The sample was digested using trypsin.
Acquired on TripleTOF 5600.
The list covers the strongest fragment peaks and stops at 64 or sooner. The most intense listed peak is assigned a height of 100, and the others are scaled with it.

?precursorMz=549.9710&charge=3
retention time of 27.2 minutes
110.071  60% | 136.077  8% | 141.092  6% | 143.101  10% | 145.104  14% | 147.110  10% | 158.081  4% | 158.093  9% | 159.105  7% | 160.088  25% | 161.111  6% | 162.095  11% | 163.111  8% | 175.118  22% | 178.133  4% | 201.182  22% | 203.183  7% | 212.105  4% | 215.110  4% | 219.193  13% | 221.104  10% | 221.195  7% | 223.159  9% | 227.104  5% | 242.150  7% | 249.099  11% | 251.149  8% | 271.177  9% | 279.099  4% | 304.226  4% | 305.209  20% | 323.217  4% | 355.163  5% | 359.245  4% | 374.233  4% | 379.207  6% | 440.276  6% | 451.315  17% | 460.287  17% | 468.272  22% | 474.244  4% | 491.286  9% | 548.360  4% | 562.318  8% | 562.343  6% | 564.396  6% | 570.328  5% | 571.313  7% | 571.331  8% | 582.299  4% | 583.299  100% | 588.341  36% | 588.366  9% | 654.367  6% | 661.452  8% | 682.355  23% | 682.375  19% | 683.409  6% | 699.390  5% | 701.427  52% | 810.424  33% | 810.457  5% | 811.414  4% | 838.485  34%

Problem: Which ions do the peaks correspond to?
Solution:
mz,ion
175.118,y1 +R
359.245,y3 +AL
460.287,y4 +T
588.341,y5 +Q
701.427,y6 +L
838.485,y7 +H
468.272,b1 +[+304.2054]-Y
583.299,b2 +D
682.375,b3 +V
810.424,b4 +Q
474.244,b5 2+ +H
158.093,y1-NH3
271.177,y2-NH3
570.328,y5-H2O
571.313,y5-NH3
683.409,y6-H2O
582.299,y10-NH3 2+
440.276,a1
654.367,a3
242.150,int LQ
251.149,int HL
379.207,int QHL
110.071,imm(H)
136.077,imm(Y)
305.209,intact tag

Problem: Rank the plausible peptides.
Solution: [+304.2054]-YDVQHLQTALR
Confidence in the match: 0.99
Alternatives: -

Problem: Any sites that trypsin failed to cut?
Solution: It has none.

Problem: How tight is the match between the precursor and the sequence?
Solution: We calculate m/z 549.9755, so the error is -8.2 ppm.